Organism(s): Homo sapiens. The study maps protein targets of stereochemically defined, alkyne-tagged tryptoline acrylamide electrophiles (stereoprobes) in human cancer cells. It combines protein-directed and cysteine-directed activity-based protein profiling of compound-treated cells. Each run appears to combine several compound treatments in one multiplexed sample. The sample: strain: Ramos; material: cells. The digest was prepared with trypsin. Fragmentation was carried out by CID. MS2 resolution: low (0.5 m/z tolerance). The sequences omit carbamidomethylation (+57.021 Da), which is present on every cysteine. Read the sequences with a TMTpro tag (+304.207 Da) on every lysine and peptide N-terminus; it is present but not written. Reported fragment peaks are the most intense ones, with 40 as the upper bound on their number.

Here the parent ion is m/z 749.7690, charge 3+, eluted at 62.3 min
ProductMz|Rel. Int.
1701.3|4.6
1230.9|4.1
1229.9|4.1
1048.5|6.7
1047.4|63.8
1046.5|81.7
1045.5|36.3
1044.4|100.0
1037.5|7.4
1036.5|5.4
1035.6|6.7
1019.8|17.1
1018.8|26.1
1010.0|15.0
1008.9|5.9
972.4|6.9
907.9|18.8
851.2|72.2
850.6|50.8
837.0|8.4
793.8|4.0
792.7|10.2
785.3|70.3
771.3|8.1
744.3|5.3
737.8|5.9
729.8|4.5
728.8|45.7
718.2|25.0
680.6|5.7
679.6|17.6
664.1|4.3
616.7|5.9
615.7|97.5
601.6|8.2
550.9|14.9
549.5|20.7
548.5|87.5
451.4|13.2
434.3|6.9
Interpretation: EFSKEPELMPK
Conf.: 0.99
Modified residues: only the fixed ones
Monoisotopic mass: 2246.2802 Da
Bonds covered: 7 of 10
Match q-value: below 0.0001
Source protein: Inner centromere protein (INCENP, Q9NQS7)
Protein positions: 48-58
Observed mass: 2246.285 Da
Order not shown by the fragments: F2-E5
Identified fragments: b(1) (434.3); y(1) (451.4); y(2) (548.5); y(2) iso1 (549.5); b(5) 2+ (615.7); b(6) 2+ (664.1); y(3) (679.6); y(3) iso1 (680.6); b(7) 2+ (728.8); parent-H2O 3+ (744.3); b(8) 2+ (785.3); y(4) (792.7); y(4) iso1 (793.8); b(9) 2+ (850.6); y(10) 2+ (907.9); y(6) (1018.8); y(6) iso1 (1019.8); b(5) (1229.9)